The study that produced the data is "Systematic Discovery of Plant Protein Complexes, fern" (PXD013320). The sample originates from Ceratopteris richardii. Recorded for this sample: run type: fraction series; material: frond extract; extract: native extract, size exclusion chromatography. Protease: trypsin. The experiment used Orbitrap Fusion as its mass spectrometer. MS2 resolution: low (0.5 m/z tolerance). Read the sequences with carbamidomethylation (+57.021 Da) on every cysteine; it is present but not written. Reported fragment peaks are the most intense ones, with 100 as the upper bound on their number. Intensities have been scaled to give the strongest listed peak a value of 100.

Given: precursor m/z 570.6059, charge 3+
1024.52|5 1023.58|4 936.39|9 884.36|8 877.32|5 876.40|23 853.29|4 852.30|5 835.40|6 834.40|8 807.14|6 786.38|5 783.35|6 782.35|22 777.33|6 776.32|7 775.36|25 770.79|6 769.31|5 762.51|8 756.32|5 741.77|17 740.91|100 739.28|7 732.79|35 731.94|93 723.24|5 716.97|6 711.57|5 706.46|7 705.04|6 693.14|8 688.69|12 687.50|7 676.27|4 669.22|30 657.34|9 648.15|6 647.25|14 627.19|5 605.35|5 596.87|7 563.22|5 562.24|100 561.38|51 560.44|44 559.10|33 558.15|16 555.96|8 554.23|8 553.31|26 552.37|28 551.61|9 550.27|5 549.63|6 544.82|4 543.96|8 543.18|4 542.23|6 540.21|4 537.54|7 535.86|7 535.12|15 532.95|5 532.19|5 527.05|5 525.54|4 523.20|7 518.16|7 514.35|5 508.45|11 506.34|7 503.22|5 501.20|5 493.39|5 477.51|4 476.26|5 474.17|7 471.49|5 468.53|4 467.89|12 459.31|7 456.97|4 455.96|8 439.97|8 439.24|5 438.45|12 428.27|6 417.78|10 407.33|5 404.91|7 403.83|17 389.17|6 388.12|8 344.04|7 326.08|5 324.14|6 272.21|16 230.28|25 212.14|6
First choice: TKPACEFTQEEIEK [high]
Modified residues: only the fixed ones
Elemental formula: C73H116N18O27S
Theoretical neutral mass: 1708.7978 Da
Error: -1.1 ppm
Protein: malate dehydrogenase (KP509_28G059400, A0A8T2REE3)
Location: 276-289
Residues whose order the peaks leave open: T1-K2, P3-C5, E6-F7, E11-E13
Fragment assignments: y12(2+) 740.91 | y12-18(2+) 731.94 | b6-18 669.22 | y6 775.36 | y7 876.40 | b13(2+) 782.35 | b5 558.15 | y5 647.25 | b7(2+) 417.78 | b7 834.40 | y4 518.16 | y6 13C 776.32 | y5 13C 648.15 | b2-18 212.14 | y7 13C 877.32 | b5-18 540.21